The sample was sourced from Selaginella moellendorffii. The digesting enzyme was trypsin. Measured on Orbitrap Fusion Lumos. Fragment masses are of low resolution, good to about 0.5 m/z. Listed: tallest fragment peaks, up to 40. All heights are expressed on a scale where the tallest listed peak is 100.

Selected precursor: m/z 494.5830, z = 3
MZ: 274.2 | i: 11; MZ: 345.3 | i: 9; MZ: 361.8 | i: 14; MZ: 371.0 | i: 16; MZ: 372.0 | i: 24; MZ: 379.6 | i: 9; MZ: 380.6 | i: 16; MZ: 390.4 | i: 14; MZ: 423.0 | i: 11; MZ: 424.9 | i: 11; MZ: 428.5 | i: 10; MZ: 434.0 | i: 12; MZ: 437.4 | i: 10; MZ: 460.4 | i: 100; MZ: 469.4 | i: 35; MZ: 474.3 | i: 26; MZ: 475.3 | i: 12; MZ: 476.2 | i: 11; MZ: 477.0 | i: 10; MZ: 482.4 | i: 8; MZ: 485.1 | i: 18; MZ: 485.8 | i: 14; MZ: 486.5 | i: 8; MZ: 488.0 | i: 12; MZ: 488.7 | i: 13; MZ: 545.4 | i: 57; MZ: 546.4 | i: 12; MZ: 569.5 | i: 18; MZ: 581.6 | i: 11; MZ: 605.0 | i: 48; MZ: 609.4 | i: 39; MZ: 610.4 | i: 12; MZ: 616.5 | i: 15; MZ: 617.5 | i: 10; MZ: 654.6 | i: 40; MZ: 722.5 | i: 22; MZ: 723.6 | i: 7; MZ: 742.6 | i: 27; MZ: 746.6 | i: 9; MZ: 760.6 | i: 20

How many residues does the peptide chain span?
Its length is 15 residues.

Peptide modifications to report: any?
No modification to report.

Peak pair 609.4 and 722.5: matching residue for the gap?
Delta = 113.1; match: leucine or isoleucine (L/I) (residue mass 113.1).

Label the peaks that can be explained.
274.2,y2
345.3,y3
361.8,b7^2
390.4,b8^2
424.9,b9-18^2
434.0,b9^2
437.4,y9^2
460.4,b10-18^2
469.4,b10^2
474.3,y4
482.4,a5
488.7,prec-18^3
545.4,y5
546.4,y5 isotope
569.5,b12^2
605.0,b13^2
609.4,b6
610.4,b6 isotope
616.5,y6
654.6,b14^2
722.5,b7
723.6,b7 isotope
760.6,y8

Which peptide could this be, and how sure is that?
1. HGEADVIGSAAEAVR | firm, 99%

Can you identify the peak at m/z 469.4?
m/z 469.4, ion b10^2, the first 10 residues (HGEADVIGSA), charge 2+.